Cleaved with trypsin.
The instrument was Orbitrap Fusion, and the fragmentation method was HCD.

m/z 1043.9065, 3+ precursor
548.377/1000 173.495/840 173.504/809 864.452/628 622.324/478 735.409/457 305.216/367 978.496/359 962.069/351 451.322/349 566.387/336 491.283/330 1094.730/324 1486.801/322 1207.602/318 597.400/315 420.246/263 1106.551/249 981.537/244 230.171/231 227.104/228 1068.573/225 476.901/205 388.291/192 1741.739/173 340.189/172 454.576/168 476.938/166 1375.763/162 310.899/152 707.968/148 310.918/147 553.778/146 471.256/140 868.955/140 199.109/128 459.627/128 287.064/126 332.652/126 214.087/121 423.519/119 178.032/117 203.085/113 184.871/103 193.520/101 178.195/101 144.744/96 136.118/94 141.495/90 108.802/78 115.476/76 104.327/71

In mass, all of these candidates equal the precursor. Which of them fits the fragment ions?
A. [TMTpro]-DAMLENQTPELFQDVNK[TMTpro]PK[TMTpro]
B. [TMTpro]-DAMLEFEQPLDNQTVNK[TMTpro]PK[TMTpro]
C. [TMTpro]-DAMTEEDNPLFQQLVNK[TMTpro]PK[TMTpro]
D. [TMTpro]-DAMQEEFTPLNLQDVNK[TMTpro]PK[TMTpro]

Candidate A: [TMTpro]-DAMLENQTPELFQDVNK[TMTpro]PK[TMTpro]. Compare the matched b and y ions: 13 for A, 9 for B, 7 for C and 7 for D.

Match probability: 0.99
Fragment matches:
  451.322 y1
  548.377 y2
  1094.730 y4
  597.400 y5^2
  962.069 y11^2
  420.246 b1
  491.283 b2
  622.324 b3
  735.409 b4
  864.452 b5
  978.496 b6
  1106.551 b7
  1207.602 b8
  199.109 internal TP
  203.085 internal AM
  227.104 internal PE
  340.189 internal PEL
  305.216 cleaved tag